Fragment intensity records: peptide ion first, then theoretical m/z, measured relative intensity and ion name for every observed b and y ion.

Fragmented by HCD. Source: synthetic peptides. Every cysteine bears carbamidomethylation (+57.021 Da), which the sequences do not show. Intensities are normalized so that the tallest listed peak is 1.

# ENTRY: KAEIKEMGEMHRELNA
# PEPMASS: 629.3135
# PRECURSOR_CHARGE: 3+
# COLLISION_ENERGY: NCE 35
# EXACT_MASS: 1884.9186
          Peak m/z  RelativeIntensity                Ion
           200.139              0.500                 b2
           204.098              0.583                 y2
           329.182              0.500                 b3
           350.205              0.083               b6²⁺
           370.196              0.417               y6²⁺
           435.716              0.250               y7²⁺
           442.266              0.500                 b4
           508.758              0.083               b9²⁺
           528.748              0.167               y9²⁺
           570.361              0.167                 b5
           602.326              0.833                 y5
           658.790              0.083              y11²⁺
           699.404              0.083                 b6
           720.858              0.083              b12²⁺
           722.837              0.667              y12²⁺
           739.385              1.000                 y6
           779.379              0.333              y13²⁺
           785.379              0.250              b13²⁺
           841.921              0.167              b14²⁺
           843.901              0.333              y14²⁺
           870.425              0.667                 y7
           879.419              0.500              y15²⁺
           898.943              0.083              b15²⁺
           999.468              0.250                 y8
          1016.508              0.167                 b9
          1056.489              0.583                 y9
          1187.530              0.417                y10

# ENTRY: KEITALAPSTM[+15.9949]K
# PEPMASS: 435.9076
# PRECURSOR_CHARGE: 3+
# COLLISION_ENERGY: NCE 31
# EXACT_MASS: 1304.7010
          Peak m/z  RelativeIntensity                Ion
           147.113              0.060                 y1
           258.145              0.220                 b2
           290.144              1.000               y5²⁺
           294.148              0.080                 y2
           325.663              0.040               y6²⁺
           371.229              0.080                 b3
           395.196              0.120                 y3
           472.277              0.030                 b4
           482.228              0.260                 y4
           543.314              0.730                 b5
           579.281              0.790                 y5
           650.318              0.100                 y6
           656.398              0.520                 b6
           727.435              0.080                 b7

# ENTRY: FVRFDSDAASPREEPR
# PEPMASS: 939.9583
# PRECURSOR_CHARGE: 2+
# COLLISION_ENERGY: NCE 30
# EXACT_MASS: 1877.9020
          Peak m/z  RelativeIntensity                Ion
           272.172              1.000                 y2
           401.214              0.177                 y3
           403.245              0.118                 b3
           530.257              0.059                 y4
           607.792              0.059              y11²⁺
           665.341              0.824                 b5
           783.411              0.059                 y6
           804.376              0.177              b14²⁺
           852.902              0.294              b15²⁺
           867.400              0.941                 b7
          1012.517              0.765                 y9
          1096.506              0.118                b10
          1214.576              0.412                y11
          1349.660              0.059                b12
          1478.702              0.118                b13
          1607.745              0.177                b14

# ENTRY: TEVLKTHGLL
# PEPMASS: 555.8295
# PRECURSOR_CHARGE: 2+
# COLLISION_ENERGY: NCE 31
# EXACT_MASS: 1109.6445
          Peak m/z  RelativeIntensity                Ion
           132.102              0.050                 y1
           231.098              1.000                 b2
           245.186              0.040                 y2
           330.166              0.310                 b3
           391.250              0.040               y7²⁺
           433.740              0.130               b8²⁺
           439.266              0.140                 y4
           440.784              0.190               y8²⁺
           443.250              0.040                 b4
           490.282              0.100               b9²⁺
           505.306              0.050               y9²⁺
           540.314              0.150                 y5
           668.409              0.330                 y6
           672.393              0.030                 b6
           781.493              0.430                 y7
           809.452              0.050                 b7
           866.473              0.100                 b8
           880.561              0.440                 y8
          1009.604              0.030                 y9

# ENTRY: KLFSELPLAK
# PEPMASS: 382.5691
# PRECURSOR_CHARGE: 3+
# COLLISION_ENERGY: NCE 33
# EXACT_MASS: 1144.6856
          Peak m/z  RelativeIntensity                Ion
           147.113              0.350                 y1
           214.647              0.410               y4²⁺
           218.150              0.770                 y2
           242.186              0.060                 b2
           331.234              0.370                 y3
           389.255              0.120                 b3
           428.287              1.000                 y4
           476.287              0.080                 b4
           500.297              0.020               b9²⁺
           541.371              0.050                 y5
           605.329              0.430                 b5
           718.413              0.040                 b6

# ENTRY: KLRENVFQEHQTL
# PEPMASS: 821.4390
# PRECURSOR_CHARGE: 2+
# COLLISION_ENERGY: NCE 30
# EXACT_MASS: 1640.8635
          Peak m/z  RelativeIntensity                Ion
           132.102              0.080                 y1
           361.208              0.070                 y3
           398.287              0.040                 b3
           498.267              0.150                 y4
           572.809              0.070               b9²⁺
           641.339              0.460              b10²⁺
           705.368              1.000              b11²⁺
           740.441              0.100                 b6
           755.892              0.480              b12²⁺
           757.392              0.100              y12²⁺
           887.510              0.110                 b7
          1015.568              0.120                 b8
          1144.611              0.310                 b9
          1281.670              0.160                b10

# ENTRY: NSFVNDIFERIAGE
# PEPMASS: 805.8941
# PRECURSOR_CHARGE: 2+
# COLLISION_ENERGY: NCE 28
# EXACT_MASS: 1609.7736
          Peak m/z  RelativeIntensity                Ion
           148.060              0.280                 y1
           202.082              0.390                 b2
           205.082              0.200                 y2
           276.119              0.110                 y3
           349.151              1.000                 b3
           448.219              0.340                 b4
           545.304              0.220                 y5
           562.262              0.060                 b5
           582.288              0.030              y10²⁺
           611.796              0.220              b10²⁺
           668.338              0.100              b11²⁺
           674.347              0.260                 y6
           677.289              0.100                 b6
           703.857              0.050              b12²⁺
           705.357              0.060              y12²⁺
           790.373              0.050                 b7
           821.415              0.770                 y7
           934.499              0.300                 y8
          1049.526              0.330                 y9
          1163.569              0.990                y10
          1222.585              0.080                b10
          1262.638              0.500                y11
          1335.669              0.080                b11
          1406.706              0.050                b12
          1409.706              0.140                y12

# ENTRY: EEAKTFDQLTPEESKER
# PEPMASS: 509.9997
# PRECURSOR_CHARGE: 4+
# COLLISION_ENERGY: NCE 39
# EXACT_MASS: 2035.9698
          Peak m/z  RelativeIntensity                Ion
           175.119              0.240                 y1
           259.092              0.030                 b2
           260.148              0.050               y4²⁺
           292.147              0.030               y7³⁺
           304.162              0.100                 y2
           324.669              0.010               y5²⁺
           389.190              0.050               y6²⁺
           432.257              0.070                 y3
           437.717              1.000               y7²⁺
           458.225              0.020                 b4
           488.241              0.210               y8²⁺
           519.289              0.280                 y4
           559.272              0.020                 b5
           648.331              0.440                 y5
           777.374              0.420                 y6
           803.368              0.110              b14²⁺
           874.427              0.480                 y7
           975.474              0.060                 y8
          1088.558              0.010                 y9

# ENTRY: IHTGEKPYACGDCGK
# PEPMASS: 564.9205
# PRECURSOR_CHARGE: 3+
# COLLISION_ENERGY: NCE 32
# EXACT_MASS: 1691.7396
          Peak m/z  RelativeIntensity                Ion
           147.113              0.050                 y1
           204.134              0.070                 y2
           251.150              0.880                 b2
           348.626              0.030               y6²⁺
           352.198              0.100                 b3
           364.165              0.300                 y3
           463.740              0.010               b8²⁺
           479.192              0.030                 y4
           514.202              0.210               y9²⁺
           536.213              0.150                 y5
           538.262              0.030                 b5
           578.250              0.130              y10²⁺
           579.274              0.030              b10²⁺
           642.771              0.030              y11²⁺
           665.298              0.030              b12²⁺
           666.357              0.020                 b6
           671.282              0.240              y12²⁺
           696.244              0.290                 y6
           721.806              1.000              y13²⁺
           767.281              0.300                 y7
           773.824              0.010              b14²⁺
           790.335              0.060              y14²⁺
           930.344              0.150                 y8
          1027.397              0.700                 y9
          1155.492              0.030                y10

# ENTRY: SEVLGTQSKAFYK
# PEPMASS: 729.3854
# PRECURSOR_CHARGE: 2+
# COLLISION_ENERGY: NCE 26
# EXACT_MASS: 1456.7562
          Peak m/z  RelativeIntensity                Ion
           147.113              0.150                 y1
           217.082              0.570                 b2
           310.176              0.230                 y2
           316.150              0.890                 b3
           429.234              0.140                 b4
           457.245              0.100                 y3
           486.256              0.030                 b5
           486.761              0.010               y8²⁺
           515.272              0.140               y9²⁺
           528.282              0.110                 y4
           571.814              0.540              y10²⁺
           587.304              0.030                 b6
           621.348              0.600              y11²⁺
           656.377              0.030                 y5
           685.869              0.050              y12²⁺
           715.362              0.030                 b7
           743.409              0.150                 y6
           802.394              0.030                 b8
           871.467              0.150                 y7
           930.489              0.020                 b9
           972.515              0.210                 y8
          1001.526              0.100                b10
          1029.536              1.000                 y9
          1142.620              0.410                y10
          1148.595              0.170                b11
          1241.689              0.090                y11
          1311.658              0.090                b12

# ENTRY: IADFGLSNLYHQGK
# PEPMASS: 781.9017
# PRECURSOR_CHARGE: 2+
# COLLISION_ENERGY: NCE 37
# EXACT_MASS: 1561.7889
          Peak m/z  RelativeIntensity                Ion
           147.113              0.400                 y1
           185.128              0.520                 b2
           204.134              0.290                 y2
           300.155              0.980                 b3
           332.193              0.500                 y3
           469.252              1.000                 y4
           504.245              0.160                 b5
           558.793              0.090              y10²⁺
           632.315              0.580                 y5
           725.360              0.080              y13²⁺
           745.399              0.260                 y6
           818.404              0.080                 b8
           859.442              0.240                 y7
           946.474              0.720                 y8
          1059.558              0.200                 y9
          1116.580              0.430                y10
          1263.648              0.110                y11
          1378.675              0.110                y12

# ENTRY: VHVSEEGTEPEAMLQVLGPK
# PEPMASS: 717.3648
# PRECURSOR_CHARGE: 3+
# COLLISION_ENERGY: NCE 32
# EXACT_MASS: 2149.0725
          Peak m/z  RelativeIntensity                Ion
           147.113              0.370                 y1
           237.135              0.680                 b2
           244.166              0.230                 y2
           301.187              0.800                 y3
           336.203              0.550                 b3
           414.271              0.390                 y4
           423.235              0.120                 b4
           513.340              0.340                 y5
           552.278              0.260                 b5
           633.286              0.170              b12²⁺
           681.320              0.390                 b6
           738.342              0.370                 b7
           839.389              0.420                 b8
           968.432              1.000                 b9
          1194.527              0.130                b11
          1265.564              0.160                b12
          1396.605              0.090                b13

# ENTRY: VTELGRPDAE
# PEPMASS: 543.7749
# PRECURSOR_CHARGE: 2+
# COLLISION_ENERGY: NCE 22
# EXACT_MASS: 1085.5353
          Peak m/z  RelativeIntensity                Ion
           148.060              0.720                 y1
           201.123              0.730                 b2
           219.098              0.080                 y2
           330.166              0.330                 b3
           431.177              0.270                 y4
           443.250              0.270                 b4
           443.717              0.150               y8²⁺
           470.248              0.130               b9²⁺
           494.241              0.330               y9²⁺
           500.271              0.100                 b5
           587.278              0.090                 y5
           644.300              0.900                 y6
           656.373              0.190                 b6
           757.384              0.570                 y7
           868.452              0.080                 b8
           886.427              1.000                 y8
           939.489              0.120                 b9
           987.474              0.250                 y9